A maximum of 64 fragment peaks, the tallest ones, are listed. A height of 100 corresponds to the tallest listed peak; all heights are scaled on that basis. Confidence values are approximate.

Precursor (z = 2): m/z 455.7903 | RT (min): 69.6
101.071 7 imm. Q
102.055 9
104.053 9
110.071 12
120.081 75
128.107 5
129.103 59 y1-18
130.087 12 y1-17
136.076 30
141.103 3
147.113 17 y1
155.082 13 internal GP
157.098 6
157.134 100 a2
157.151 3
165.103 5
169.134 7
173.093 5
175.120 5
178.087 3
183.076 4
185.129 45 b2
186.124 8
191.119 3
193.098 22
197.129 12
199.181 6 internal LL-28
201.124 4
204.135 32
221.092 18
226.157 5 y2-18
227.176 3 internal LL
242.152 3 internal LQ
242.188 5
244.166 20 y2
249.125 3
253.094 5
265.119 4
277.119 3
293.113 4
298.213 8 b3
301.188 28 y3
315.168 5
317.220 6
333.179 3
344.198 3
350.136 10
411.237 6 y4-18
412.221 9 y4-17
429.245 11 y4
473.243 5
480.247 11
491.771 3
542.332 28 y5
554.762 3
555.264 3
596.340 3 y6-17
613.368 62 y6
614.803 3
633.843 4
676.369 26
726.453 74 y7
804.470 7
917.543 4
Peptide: ALLALQGPK
How sure: very strong, 99%
Runners-up: none
Modified residues: none | Molecular formula: C42H75N11O11 | Calculated mass: 909.5648 Da | Explained intensity: 57% | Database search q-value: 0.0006 | Source protein: Aminomethyltransferase (A0A8R1WNB4) | Protein's organism: Bombyx mori | Order not fixed by the main ion series: A1-L2
Likely also present: VGYELKPVFEGK, 3+, precursor 455.92. Ions: 157.098 (b2), 204.135 (y2), 333.179 (y3), 480.247 (y4), 676.369 (y6), 917.543 (y8)

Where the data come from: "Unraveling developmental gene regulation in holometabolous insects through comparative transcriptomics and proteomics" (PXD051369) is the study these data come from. Taxon: Bombyx mori. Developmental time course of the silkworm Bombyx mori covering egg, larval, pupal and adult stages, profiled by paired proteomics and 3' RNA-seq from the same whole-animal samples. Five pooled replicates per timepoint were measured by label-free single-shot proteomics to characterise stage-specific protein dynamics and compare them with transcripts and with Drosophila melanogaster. Sample conditions: material: whole animal; time: pupa, day 3 post-pupation; stage: pupa. Proteolysis: trypsin. Instrument: Orbitrap Exploris 480 (fragmentation by HCD).